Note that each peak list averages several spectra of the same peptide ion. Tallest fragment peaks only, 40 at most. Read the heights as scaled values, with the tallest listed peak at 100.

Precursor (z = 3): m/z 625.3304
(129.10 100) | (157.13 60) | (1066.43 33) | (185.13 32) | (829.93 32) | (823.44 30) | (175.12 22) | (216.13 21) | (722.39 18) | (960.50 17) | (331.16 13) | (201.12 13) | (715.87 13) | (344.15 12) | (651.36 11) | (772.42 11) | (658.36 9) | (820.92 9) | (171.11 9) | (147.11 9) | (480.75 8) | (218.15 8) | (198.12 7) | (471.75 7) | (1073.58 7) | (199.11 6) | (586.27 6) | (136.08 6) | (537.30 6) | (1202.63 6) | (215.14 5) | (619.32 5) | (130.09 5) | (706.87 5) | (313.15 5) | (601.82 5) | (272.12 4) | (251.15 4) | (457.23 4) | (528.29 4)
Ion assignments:
ion	m/z
y1	175.12
y5	651.36
y6	722.39
y7	823.44
y8	960.50
y8²⁺	480.75
y9	1073.58
y9²⁺	537.30
y10	1202.63
y10²⁺	601.82
y11²⁺	658.36
y12²⁺	715.87
y13²⁺	772.42
y14²⁺	829.93
b2	216.13
b3	331.16
y8-H2O²⁺	471.75
y9-H2O²⁺	528.29
y12-H2O²⁺	706.87
y14-H2O²⁺	820.92
b2-H2O	198.12
b2-NH3	199.11
b3-H2O	313.15
prec-H2O³⁺	619.32
LH internal	251.15
DID internal	344.15
DIDI internal	457.23
Imm-Y	136.08
Possible peptides:
1) SKDIDIELHTAGQYKR | very strong
Modified residues: none
Elemental formula: C81H132N24O27
Source protein: Probable protease SohB (sohB, P0AG14)
Residues whose order the peaks leave open: S1-K2, G12-K15

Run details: Biological source: Escherichia coli. The fragments were produced by HCD.